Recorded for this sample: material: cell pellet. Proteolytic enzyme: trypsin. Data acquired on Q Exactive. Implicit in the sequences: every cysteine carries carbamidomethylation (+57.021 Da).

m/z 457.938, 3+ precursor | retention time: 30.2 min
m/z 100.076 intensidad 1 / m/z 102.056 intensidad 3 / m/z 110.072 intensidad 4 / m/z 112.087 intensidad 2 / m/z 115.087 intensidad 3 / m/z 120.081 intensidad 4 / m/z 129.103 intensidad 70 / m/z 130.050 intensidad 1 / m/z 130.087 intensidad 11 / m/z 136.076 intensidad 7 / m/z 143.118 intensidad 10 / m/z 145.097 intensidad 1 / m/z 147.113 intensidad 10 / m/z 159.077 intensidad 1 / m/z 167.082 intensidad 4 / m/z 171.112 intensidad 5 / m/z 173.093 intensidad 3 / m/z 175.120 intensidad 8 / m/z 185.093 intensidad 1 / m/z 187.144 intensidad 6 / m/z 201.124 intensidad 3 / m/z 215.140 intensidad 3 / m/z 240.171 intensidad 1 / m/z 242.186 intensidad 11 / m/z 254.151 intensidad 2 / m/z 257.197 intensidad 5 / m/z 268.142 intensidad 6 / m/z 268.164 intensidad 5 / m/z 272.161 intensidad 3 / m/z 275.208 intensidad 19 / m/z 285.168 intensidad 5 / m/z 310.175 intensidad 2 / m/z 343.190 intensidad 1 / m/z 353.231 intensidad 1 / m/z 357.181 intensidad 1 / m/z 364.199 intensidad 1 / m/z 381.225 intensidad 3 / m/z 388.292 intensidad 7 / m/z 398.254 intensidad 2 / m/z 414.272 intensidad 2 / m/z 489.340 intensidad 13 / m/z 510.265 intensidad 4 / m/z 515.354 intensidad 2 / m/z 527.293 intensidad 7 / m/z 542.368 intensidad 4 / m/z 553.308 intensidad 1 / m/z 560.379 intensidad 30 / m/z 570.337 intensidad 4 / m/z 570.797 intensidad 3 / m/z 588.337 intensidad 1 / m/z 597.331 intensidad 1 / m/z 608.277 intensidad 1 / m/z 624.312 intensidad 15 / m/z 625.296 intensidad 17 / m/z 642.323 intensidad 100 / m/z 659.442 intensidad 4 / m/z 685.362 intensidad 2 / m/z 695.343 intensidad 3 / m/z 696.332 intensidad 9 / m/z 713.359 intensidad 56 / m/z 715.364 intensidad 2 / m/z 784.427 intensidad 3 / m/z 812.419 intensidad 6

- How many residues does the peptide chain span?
  Residues: 12.

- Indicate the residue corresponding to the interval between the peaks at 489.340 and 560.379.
  Between the peaks lies a gap of 71.039, matching alanine (A), for which the residue mass is 71.037.

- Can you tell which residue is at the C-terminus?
  K, lysine.

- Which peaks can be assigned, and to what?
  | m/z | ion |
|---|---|
| 147.113 | y(1) |
| 275.208 | y(2) |
| 388.292 | y(3) |
| 489.340 | y(4) |
| 560.379 | y(5) |
| 659.442 | y(6) |
| 285.168 | b(2) |
| 398.254 | b(3) |
| 527.293 | b(4) |
| 642.323 | b(5) |
| 713.359 | b(6) |
| 357.181 | b(6)^2 |
| 812.419 | b(7) |
| 129.103 | y(1)-H2O |
| 130.087 | y(1)-NH3 |
| 257.197 | y(2)-H2O |
| 542.368 | y(5)-H2O |
| 268.142 | b(2)-NH3 |
| 381.225 | b(3)-NH3 |
| 510.265 | b(4)-NH3 |
| 624.312 | b(5)-H2O |
| 625.296 | b(5)-NH3 |
| 695.343 | b(6)-H2O |
| 696.332 | b(6)-NH3 |
| 685.362 | a(6) |
| 784.427 | a(7) |
| 143.118 | AV-CO internal |
| 145.097 | AT-CO internal |
| 171.112 | AV internal |
| 173.093 | AT internal |
| 187.144 | TL-CO internal |
| 215.140 | TL internal |
| 242.186 | LK internal |
| 254.151 | VAT-H2O internal |
| 272.161 | VAT internal |
| 414.272 | ATLK internal |
| 102.056 | immonium E |
| 112.087 | immonium R-NH3 |

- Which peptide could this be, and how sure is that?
  1. QRIEDAVATLKK (0.99)

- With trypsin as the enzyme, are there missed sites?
  2 left uncut: after R2 and K11.

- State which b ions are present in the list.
  b2, b3, b4, b5, b6 and b7.